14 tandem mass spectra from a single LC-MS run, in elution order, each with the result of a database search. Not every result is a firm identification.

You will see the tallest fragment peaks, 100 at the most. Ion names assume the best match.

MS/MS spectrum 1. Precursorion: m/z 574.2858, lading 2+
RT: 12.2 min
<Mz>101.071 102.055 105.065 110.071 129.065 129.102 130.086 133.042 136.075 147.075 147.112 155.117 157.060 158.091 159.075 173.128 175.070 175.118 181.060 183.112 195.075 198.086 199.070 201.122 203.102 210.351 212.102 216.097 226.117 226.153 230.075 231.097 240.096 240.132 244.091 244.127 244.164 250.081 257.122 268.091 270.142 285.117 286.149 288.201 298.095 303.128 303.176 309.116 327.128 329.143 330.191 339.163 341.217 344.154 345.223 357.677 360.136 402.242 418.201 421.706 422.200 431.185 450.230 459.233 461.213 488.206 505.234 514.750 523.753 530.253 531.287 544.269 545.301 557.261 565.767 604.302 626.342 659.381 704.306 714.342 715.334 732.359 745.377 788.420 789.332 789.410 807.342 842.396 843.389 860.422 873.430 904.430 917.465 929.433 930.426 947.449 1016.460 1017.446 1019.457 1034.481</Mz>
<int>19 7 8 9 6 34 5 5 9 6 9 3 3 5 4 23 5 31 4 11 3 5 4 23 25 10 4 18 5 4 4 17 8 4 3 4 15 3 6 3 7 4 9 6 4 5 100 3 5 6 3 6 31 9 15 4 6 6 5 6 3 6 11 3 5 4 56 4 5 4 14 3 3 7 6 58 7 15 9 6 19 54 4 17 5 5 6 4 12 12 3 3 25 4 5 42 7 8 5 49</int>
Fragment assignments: 175.118 y1 +R | 303.176 y2 +Q | 418.201 y3 +D | 505.234 y4 +S | 604.302 y5 +V | 732.359 y6 +Q | 860.422 y7 +Q | 947.449 y8 +S | 1034.481 y9 +S | 201.122 b2 +IS | 544.269 b5 +SQQ | 158.091 y1-NH3 | 286.149 y2-NH3 | 488.206 y4-NH3 | 714.342 y6-H2O | 715.334 y6-NH3 | 357.677 y6-H2O 2+ | 843.389 y7-NH3 | 421.706 y7-H2O 2+ | 422.200 y7-NH3 2+ | 929.433 y8-H2O | 930.426 y8-NH3 | 1017.446 y9-NH3 | 183.112 b2-H2O | 270.142 b3-H2O | 173.128 a2 | 565.767 precursor-NH3 2+ | 147.075 SS-CO internal | 157.060 SS-H2O internal | 175.070 SS internal | 198.086 SQ-H2O internal | 216.097 SQ internal | 244.091 DQ internal | 257.122 QQ internal | 285.117 SSQ-H2O internal | 303.128 SSQ internal | 344.154 SQQ internal | 431.185 SSQQ internal | 101.071 imm. Q
Best match: ISSQQVSDQR
Confidence: 99%

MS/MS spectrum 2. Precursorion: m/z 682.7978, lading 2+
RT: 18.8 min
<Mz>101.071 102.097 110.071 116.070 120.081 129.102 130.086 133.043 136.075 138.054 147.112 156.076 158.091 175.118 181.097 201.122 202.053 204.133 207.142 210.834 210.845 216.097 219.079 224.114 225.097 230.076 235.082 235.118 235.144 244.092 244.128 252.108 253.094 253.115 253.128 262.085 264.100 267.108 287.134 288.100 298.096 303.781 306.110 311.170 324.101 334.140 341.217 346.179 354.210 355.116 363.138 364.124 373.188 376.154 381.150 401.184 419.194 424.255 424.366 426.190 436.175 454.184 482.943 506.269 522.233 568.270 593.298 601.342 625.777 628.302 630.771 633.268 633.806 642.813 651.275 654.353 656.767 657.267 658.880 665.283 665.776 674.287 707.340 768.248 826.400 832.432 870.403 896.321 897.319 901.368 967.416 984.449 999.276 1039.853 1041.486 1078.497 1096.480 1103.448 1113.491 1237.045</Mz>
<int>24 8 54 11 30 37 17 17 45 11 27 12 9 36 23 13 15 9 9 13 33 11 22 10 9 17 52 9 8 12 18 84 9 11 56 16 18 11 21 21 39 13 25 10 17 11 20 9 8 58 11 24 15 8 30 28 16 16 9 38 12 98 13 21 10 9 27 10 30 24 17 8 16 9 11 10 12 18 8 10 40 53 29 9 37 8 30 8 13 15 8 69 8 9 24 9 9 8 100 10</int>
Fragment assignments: 175.118 y1 +R | 506.269 y4 +PFS | 593.298 y5 +S | 707.340 y6 +N | 870.403 y7 +Y | 984.449 y8 +N | 1113.491 y9 +E | 625.777 y10 2+ +H | 252.108 b2 +NH | 381.150 b3 +E | 1103.448 b9 | 158.091 y1-NH3 | 967.416 y8-NH3 | 235.082 b2-NH3 | 363.138 b3-H2O | 364.124 b3-NH3 | 224.114 a2 | 674.287 precursor-NH3 2+ | 110.071 imm. H | 120.081 imm. F | 136.075 imm. Y
Best match: NHENYNSPFSR
Confidence: 99%

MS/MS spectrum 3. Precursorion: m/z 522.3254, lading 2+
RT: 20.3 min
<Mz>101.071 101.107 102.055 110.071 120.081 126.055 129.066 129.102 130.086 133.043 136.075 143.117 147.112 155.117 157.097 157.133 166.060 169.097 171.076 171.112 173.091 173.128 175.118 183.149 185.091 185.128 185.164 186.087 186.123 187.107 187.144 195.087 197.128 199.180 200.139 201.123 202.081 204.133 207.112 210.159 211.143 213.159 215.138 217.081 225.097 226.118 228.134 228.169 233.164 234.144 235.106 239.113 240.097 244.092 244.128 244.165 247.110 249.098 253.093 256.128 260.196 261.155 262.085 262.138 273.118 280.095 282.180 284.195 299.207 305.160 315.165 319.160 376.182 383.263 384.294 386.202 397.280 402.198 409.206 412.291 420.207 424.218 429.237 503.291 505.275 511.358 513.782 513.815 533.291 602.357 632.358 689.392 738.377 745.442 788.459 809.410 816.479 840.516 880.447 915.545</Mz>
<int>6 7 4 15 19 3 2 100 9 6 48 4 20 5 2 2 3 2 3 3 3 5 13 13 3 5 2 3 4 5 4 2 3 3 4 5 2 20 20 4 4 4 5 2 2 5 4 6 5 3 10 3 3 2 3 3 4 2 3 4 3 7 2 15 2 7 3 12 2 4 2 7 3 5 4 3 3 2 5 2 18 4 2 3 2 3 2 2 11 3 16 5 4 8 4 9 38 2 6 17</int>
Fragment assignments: 147.112 y1 +K | 204.133 y2 +G | 319.160 y3 +D | 420.207 y4 +T | 533.291 y5 +L | 632.358 y6 +V | 915.545 y9 +IAV | 412.291 b4 | 511.358 b5 +V | 840.516 b8 +LTD | 129.102 y1-H2O | 130.086 y1-NH3 | 186.123 y2-H2O | 187.107 y2-NH3 | 402.198 y4-H2O | 101.107 a1 | 384.294 a4 | 513.815 precursor-NH3 2+
Best match: KIAVVLTDGK
Confidence: 99%

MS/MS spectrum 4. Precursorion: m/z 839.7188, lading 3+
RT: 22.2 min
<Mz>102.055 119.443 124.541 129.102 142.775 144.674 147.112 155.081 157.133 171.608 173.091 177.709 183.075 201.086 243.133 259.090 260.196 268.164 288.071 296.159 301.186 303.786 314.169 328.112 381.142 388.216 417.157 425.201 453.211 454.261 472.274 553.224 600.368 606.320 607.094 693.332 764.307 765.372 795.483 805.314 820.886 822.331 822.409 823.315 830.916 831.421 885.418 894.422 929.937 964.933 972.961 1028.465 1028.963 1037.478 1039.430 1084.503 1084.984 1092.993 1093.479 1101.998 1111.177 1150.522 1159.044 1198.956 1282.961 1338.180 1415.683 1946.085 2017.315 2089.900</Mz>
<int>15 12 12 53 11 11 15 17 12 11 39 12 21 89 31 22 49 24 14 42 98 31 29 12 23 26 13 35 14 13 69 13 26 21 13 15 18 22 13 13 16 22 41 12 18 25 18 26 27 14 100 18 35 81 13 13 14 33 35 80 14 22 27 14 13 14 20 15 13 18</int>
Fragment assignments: 147.112 y1 +K | 260.196 y2 +L | 472.274 y4 +PD | 600.368 y5 +K | 1415.683 y12 | 765.372 y13 2+ +N | 972.961 y17 2+ | 1037.478 y18 2+ +E | 1101.998 y19 2+ +E | 201.086 b2 +EA | 314.169 b3 +I | 129.102 y1-H2O | 454.261 y4-H2O | 1084.503 y9-H2O | 820.886 y14-NH3 2+ | 1028.465 y18-H2O 2+ | 1028.963 y18-NH3 2+ | 1092.993 y19-H2O 2+ | 1093.479 y19-NH3 2+ | 183.075 b2-H2O | 296.159 b3-H2O | 425.201 b4-H2O | 102.055 a1 | 173.091 a2 | 243.133 IE internal | 259.090 EE internal | 417.157 EESA internal
Best match: EAIEESAEQNGQKEDEEKPDLK with an M+1 precursor
Confidence: 90%

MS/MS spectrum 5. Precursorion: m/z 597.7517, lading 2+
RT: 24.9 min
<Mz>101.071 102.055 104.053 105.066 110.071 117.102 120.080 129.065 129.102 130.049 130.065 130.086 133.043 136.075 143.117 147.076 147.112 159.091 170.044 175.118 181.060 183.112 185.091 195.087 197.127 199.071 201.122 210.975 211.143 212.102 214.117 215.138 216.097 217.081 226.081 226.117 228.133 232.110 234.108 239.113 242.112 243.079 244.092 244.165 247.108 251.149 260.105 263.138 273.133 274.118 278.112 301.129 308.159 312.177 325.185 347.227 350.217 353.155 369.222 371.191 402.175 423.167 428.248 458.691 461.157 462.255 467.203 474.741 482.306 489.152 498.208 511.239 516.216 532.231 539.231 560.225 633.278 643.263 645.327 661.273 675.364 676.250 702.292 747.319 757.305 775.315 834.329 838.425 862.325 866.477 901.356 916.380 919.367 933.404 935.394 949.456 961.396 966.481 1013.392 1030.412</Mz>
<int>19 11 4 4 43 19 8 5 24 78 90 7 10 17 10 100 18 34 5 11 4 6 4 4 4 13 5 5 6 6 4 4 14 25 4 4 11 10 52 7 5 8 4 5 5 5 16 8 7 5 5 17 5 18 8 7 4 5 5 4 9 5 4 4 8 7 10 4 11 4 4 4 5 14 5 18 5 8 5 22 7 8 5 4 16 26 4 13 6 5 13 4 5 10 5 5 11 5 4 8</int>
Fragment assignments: 147.076 y1 +Q | 234.108 y2 +S | 935.394 y7 | 260.105 b2 +VC[+57.0215] | 423.167 b3 +Y | 560.225 b4 +H | 661.273 b5 +T | 775.315 b6 +N | 961.396 b7 +W | 129.065 y1-H2O | 130.049 y1-NH3 | 216.097 y2-H2O | 217.081 y2-NH3 | 402.175 y3-H2O | 516.216 y4-H2O | 643.263 b5-H2O | 757.305 b6-H2O | 1030.412 b8-H2O | 232.110 a2 | 532.231 a4 | 633.278 a5 | 747.319 a6 | 933.404 a7 | 239.113 HT internal | 273.133 YH-CO internal | 274.118 WS internal | 301.129 YH internal | 353.155 HTN internal | 461.157 C[+57.0215]YH internal | 539.231 HTNW internal | 101.071 imm. Q | 110.071 imm. H | 133.043 imm. C(cam) | 136.075 imm. Y | 159.091 imm. W
Best match: VC[+57.0215]YHTNWSQ
Confidence: 99%

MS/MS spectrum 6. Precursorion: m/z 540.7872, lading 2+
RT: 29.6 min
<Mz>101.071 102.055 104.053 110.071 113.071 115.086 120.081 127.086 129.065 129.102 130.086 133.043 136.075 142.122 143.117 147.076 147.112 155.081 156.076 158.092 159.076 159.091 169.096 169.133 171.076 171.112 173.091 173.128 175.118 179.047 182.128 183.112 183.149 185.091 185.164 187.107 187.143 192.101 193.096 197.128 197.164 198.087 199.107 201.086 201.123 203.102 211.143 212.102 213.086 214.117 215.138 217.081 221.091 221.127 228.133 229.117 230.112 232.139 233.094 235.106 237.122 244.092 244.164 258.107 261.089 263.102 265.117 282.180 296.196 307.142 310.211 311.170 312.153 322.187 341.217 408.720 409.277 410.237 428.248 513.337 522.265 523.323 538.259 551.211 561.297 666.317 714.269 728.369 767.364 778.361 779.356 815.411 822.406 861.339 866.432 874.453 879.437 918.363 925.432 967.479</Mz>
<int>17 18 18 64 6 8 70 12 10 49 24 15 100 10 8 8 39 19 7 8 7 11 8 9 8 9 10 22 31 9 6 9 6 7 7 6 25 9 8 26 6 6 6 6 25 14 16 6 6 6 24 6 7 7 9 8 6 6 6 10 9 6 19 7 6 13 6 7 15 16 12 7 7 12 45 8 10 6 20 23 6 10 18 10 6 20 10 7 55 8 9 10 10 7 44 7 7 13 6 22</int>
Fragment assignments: 175.118 y1 +R | 322.187 y2 +F | 538.259 y4 +SE | 666.317 y5 +Q | 767.364 y6 +T | 866.432 y7 +V | 967.479 y8 +T | 215.138 b2 +LT | 158.092 y1-NH3 | 197.128 b2-H2O | 296.196 b3-H2O | 187.143 a2 | 101.071 imm. Q | 102.055 imm. E | 120.081 imm. F
Best match: LTVTQSEFR
Confidence: 99%

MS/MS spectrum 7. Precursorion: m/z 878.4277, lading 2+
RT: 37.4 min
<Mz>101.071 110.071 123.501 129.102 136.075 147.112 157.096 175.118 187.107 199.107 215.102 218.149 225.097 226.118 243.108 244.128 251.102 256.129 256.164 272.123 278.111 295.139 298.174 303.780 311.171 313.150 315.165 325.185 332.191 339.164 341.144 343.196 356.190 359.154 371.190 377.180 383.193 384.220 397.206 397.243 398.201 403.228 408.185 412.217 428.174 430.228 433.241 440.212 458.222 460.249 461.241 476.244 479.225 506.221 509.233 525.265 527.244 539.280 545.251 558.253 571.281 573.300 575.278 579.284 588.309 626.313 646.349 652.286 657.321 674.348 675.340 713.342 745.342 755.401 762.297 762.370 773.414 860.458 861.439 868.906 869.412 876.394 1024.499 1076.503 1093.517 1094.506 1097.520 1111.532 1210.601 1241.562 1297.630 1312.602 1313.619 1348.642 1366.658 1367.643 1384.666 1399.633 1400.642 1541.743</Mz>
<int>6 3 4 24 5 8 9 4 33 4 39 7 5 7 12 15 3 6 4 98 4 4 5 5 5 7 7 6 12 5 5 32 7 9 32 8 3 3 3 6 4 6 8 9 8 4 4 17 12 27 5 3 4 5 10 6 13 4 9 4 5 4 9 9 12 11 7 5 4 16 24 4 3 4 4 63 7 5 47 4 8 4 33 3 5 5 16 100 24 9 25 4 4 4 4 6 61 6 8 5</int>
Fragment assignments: 147.112 y1 +K | 397.206 y3 +YS | 525.265 y5 +GA | 1097.520 y10 | 1241.562 y12 +GS | 1312.602 y13 +A | 1399.633 y14 +S | 243.108 b2 +QN | 356.190 b3 +L | 571.281 b6 +SAG | 129.102 y1-H2O | 225.097 b2-H2O | 339.164 b3-NH3 | 101.071 a1 | 868.906 precursor-H2O 2+ | 136.075 imm. Y | 869.412 precursor-H2O 2+ isotope | 1400.642 y14 isotope
Best match: QNLSAGSPFEAQGAYSK with an M+1 precursor
Confidence: 60%

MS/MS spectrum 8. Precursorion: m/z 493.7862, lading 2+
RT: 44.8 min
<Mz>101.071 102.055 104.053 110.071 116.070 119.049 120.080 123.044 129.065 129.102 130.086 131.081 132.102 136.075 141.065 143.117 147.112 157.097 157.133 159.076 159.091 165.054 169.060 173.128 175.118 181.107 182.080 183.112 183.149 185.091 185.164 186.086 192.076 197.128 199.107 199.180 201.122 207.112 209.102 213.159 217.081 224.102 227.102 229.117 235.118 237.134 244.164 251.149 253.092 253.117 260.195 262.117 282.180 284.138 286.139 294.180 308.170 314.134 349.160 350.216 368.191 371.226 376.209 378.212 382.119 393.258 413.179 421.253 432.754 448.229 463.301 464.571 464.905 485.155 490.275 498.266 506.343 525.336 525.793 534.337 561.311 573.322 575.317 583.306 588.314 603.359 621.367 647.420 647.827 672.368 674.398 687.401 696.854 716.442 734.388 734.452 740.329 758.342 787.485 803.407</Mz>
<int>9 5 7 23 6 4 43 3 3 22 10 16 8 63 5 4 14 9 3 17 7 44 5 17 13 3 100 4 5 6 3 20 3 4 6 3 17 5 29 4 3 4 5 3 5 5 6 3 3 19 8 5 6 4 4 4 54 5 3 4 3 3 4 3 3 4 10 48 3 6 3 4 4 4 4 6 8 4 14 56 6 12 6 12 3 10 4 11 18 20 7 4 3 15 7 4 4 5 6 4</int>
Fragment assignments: 182.080 y1 +Y | 253.117 y2 +A | 209.102 b2 +AH | 308.170 b3 +V | 421.253 b4 +I | 534.337 b5 +L | 647.420 b6 +I | 734.452 b7 +S | 716.442 b7-H2O | 787.485 b8-H2O | 181.107 a2 | 393.258 a4 | 506.343 a5 | 131.081 SA-CO internal | 141.065 SA-H2O internal | 159.076 SA internal | 173.128 IS-CO internal | 183.112 IS-H2O internal | 185.164 VI-CO internal | 201.122 IS internal | 213.159 VI internal | 237.134 HV internal | 350.216 HVI internal | 463.301 HVIL internal | 110.071 imm. H | 136.075 imm. Y
Best match: AHVILISAY
Confidence: 99%

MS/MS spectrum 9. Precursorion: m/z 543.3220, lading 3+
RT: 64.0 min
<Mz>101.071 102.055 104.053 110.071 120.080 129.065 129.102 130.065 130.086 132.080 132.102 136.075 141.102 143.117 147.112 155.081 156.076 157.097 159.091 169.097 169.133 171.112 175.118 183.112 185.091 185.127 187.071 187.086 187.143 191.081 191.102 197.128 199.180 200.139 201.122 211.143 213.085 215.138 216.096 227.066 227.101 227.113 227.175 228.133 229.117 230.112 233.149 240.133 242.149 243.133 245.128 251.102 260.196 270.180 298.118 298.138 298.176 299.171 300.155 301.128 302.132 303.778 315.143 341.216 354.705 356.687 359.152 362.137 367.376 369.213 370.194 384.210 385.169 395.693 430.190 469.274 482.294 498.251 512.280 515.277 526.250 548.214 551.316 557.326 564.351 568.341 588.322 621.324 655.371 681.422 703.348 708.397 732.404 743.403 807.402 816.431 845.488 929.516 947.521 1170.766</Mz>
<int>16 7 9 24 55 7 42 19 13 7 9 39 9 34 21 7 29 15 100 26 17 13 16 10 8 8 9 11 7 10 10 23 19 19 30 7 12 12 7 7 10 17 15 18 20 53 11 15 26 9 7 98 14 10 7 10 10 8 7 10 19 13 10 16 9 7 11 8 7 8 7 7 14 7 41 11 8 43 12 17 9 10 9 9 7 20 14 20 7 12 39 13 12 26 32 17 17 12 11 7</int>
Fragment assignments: 156.076 y1 +H | 227.113 y2 +A | 512.280 y5 +TAL | 708.397 y7 +PV | 354.705 y7 2+ | 947.521 y10 +PAA | 228.133 b2 +QV | 341.216 b3 +L | 469.274 b4 +Q | 568.341 b5 +V | 681.422 b6 +I | 929.516 y10-H2O | 551.316 b5-NH3 | 101.071 a1 | 200.139 a2 | 110.071 imm. H
Best match: QVLQVIPAAPVTALAH
Confidence: 85%

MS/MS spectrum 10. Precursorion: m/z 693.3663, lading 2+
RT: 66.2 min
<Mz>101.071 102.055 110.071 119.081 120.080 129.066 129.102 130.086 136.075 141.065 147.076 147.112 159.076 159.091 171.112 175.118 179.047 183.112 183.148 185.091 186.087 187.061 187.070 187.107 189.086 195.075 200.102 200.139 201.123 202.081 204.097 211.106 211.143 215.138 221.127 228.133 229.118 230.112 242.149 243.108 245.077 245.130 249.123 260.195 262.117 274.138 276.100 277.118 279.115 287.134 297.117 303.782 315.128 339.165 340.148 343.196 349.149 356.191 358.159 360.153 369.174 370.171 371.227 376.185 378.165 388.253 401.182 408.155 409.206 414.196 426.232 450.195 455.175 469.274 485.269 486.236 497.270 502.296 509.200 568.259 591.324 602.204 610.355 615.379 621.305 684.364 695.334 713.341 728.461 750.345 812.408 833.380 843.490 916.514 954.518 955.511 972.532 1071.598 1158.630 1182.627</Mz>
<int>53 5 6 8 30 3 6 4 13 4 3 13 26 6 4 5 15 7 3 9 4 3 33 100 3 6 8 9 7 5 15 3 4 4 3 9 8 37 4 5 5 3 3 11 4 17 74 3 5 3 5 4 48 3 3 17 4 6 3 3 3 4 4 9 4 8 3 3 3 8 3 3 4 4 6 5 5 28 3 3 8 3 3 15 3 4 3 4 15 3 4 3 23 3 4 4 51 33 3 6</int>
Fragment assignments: 147.112 y1 +K | 260.195 y2 +L | 388.253 y3 +Q | 502.296 y4 +N | 615.379 y5 +L | 728.461 y6 +L | 843.490 y7 +D | 972.532 y8 +E | 1071.598 y9 +V | 187.070 b2 +DA | 315.128 b3 +Q | 414.196 b4 +V | 129.102 y1-H2O | 130.086 y1-NH3 | 371.227 y3-NH3 | 485.269 y4-NH3 | 954.518 y8-H2O | 955.511 y8-NH3 | 1182.627 y10-NH3 | 591.324 y10-H2O 2+ | 297.117 b3-H2O | 159.076 a2 | 287.134 a3 | 684.364 precursor-H2O 2+ | 340.148 EDL-H2O internal | 356.191 LNQ internal | 358.159 EDL internal | 469.274 LLNQ internal | 101.071 imm. Q | 102.055 imm. E
Best match: DAQVEDLLNQLK
Confidence: 99%

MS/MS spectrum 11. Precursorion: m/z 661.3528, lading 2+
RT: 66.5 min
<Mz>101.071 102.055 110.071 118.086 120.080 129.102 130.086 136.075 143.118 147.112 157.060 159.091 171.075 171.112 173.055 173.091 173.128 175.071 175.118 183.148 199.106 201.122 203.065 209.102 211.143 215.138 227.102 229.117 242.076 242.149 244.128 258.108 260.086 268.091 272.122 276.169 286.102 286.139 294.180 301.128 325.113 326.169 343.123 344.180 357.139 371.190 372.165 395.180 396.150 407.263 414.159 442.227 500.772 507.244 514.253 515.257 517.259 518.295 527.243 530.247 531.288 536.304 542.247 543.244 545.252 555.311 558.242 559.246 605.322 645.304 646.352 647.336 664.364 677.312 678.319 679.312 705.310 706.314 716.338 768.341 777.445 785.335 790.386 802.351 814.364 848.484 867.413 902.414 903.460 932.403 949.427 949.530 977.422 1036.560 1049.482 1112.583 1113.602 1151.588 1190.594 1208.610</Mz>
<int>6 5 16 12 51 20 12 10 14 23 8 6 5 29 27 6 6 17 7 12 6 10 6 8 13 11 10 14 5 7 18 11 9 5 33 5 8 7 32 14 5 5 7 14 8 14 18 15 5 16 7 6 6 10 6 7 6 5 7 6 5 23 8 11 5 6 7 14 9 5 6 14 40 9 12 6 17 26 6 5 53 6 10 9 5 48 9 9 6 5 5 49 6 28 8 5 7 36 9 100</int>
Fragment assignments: 118.086 y1 +V | 664.364 y6 | 777.445 y7 +L | 848.484 y8 +A | 949.530 y9 +T | 1036.560 y10 +S | 1208.610 y12 +DG | 229.117 b2 +ID | 286.139 b3 +G | 545.252 b6 +STA | 646.352 y6-H2O | 647.336 y6-NH3 | 1190.594 y12-H2O | 527.243 b6-H2O | 201.122 a2 | 517.259 a6 | 242.076 DGS-H2O internal | 260.086 DGS internal
Best match: IDGSTALTTRTSV
Confidence: 99%

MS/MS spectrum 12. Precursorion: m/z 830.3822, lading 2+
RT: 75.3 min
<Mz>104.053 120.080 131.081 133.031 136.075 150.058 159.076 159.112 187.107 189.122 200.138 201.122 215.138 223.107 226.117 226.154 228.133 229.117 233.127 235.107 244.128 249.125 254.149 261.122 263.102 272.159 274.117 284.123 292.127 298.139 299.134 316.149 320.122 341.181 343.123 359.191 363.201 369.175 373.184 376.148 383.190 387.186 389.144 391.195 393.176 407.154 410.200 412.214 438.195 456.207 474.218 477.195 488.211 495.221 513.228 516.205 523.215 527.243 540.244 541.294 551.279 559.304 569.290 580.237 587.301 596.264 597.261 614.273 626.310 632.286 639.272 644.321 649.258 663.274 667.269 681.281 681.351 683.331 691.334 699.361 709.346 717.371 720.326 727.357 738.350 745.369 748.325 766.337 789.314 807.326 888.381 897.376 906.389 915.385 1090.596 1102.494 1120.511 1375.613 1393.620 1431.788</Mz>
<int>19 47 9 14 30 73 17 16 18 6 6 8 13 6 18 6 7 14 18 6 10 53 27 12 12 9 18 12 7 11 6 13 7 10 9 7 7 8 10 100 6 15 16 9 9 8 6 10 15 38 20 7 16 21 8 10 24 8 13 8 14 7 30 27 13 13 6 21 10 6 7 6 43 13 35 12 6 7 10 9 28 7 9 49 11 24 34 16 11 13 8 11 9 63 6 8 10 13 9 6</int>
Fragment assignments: 150.058 y1 +M | 249.125 y2 +V | 393.176 y4 +GS | 540.244 y5 +F | 915.385 y8 +PYD | 159.076 b2 +GT | 272.159 b3 +I | 387.186 b4 +D | 474.218 b5 +S | 587.301 b6 +L | 644.321 b7 +G | 745.369 b8 +T | 1120.511 b11 +PYD | 897.376 y8-H2O | 254.149 b3-H2O | 369.175 b4-H2O | 456.207 b5-H2O | 569.290 b6-H2O | 626.310 b7-H2O | 727.357 b8-H2O | 1102.494 b11-H2O | 1393.620 b14-H2O | 131.081 a2 | 359.191 a4 | 559.304 a6 | 717.371 a8 | 226.117 GSV-H2O internal | 244.128 GSV internal | 274.117 FGS-H2O internal | 292.127 FGS internal | 298.139 IDS-H2O internal | 316.149 IDS internal | 320.122 DFG internal | 376.148 PYD internal | 391.195 FGSV internal | 407.154 DFGS internal | 477.195 TPYD internal | 523.215 PYDF internal | 580.237 PYDFG internal | 667.269 PYDFGS internal | 104.053 imm. M | 120.080 imm. F | 136.075 imm. Y
Best match: GTIDSLGTPYDFGSVM
Confidence: 99%

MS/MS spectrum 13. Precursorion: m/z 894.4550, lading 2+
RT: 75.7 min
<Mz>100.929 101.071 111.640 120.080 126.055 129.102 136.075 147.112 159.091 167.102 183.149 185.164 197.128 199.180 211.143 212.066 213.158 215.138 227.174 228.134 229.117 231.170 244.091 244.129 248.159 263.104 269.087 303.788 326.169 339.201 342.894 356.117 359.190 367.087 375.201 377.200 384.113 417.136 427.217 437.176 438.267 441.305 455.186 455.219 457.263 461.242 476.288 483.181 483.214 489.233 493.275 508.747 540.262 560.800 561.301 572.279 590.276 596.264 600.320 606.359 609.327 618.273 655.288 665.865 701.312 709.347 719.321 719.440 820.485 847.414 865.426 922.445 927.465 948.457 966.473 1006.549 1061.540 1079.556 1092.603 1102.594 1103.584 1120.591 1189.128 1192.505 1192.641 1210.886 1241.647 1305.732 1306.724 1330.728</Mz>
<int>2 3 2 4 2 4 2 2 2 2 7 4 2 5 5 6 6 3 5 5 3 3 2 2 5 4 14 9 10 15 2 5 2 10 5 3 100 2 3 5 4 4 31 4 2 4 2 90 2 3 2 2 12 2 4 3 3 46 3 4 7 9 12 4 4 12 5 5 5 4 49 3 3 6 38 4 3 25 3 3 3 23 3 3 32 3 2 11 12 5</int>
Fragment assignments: 147.112 y1 +K | 248.159 y2 +T | 377.200 y3 +E | 540.262 y4 +Y | 655.288 y5 +D | 865.426 y7 +PL | 966.473 y8 +T | 1079.556 y9 +L | 1192.641 y10 +L | 1305.732 y11 +I | 212.066 b2 +N[-17.0265]N | 269.087 b3 +G | 384.113 b4 +D | 483.181 b5 +V | 596.264 b6 +I | 709.347 b7 +L | 129.102 y1-H2O | 359.190 y3-H2O | 847.414 y7-H2O | 948.457 y8-H2O | 1061.540 y9-H2O | 367.087 b4-NH3 | 356.117 a4 | 455.186 a5 | 183.149 PL-CO internal | 185.164 VI-CO internal | 197.128 LT-H2O internal | 199.180 IL-CO internal | 211.143 PL internal | 213.158 VI internal | 215.138 LT internal | 227.174 IL internal | 229.117 LD internal | 326.169 PLD internal | 427.217 TPLD internal | 441.305 ILLT internal | 489.233 PLDY internal | 618.273 PLDYE internal | 719.321 PLDYET internal | 136.075 imm. Y | 1306.724 y11 isotope
Best match: N[-17.0265]NGDVILLTPLDYETK
Confidence: 35%
Also possible: NN[-17.0265]GDVILLTPLDYETK - 35%
The peaks do not settle the modification site.

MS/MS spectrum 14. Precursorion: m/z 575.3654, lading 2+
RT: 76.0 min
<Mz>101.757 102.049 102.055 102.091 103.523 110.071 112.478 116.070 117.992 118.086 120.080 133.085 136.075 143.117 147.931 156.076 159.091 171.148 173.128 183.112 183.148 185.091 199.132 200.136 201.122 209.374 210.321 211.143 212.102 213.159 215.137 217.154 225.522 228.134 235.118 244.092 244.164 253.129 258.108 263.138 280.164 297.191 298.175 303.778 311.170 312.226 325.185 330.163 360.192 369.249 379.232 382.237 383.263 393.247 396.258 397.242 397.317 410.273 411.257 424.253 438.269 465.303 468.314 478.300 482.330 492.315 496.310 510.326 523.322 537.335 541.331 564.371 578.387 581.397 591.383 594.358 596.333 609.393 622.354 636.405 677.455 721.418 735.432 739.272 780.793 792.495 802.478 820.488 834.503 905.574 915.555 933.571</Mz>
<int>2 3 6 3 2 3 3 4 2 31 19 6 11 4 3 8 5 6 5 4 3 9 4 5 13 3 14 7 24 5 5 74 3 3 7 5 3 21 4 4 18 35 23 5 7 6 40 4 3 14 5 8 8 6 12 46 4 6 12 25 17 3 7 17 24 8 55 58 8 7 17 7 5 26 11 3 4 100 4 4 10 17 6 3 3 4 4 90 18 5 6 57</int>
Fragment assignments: 118.086 y1 +V | 217.154 y2 +V | 541.331 y6 | 211.143 b2 +LP | 298.175 b3 +S | 411.257 b4 +L | 510.326 b5 +V | 609.393 b6 +V | 820.488 b9 +PGG | 933.571 b10 +I | 312.226 y3-H2O | 369.249 y4-H2O | 280.164 b3-H2O | 393.247 b4-H2O | 492.315 b5-H2O | 591.383 b6-H2O | 802.478 b9-H2O | 915.555 b10-H2O | 183.148 a2 | 383.263 a4 | 482.330 a5 | 581.397 a6 | 792.495 a9 | 905.574 a10 | 173.128 SL-CO internal | 183.112 SL-H2O internal | 185.091 PS internal | 201.122 SL internal | 212.102 PGG internal | 213.159 LV internal | 228.134 GGI internal | 311.170 VPGG internal | 325.185 PGGI internal | 397.242 PSLV internal | 424.253 PGGIV internal | 496.310 PSLVV internal
Best match: LPSLVVPGGIVV
Confidence: 99%

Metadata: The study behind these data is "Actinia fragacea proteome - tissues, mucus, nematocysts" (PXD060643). This sample is of Actinia fragacea origin. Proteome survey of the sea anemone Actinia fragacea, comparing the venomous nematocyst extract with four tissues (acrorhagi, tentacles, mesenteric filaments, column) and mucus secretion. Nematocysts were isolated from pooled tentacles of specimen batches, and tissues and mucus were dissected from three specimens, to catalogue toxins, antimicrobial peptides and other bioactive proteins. Experimental condition: extract: SDT buffer protein extract, trypsin digest. The proteins were cleaved with trypsin. Fragmentation was carried out by HCD, with Q Exactive HF as the instrument.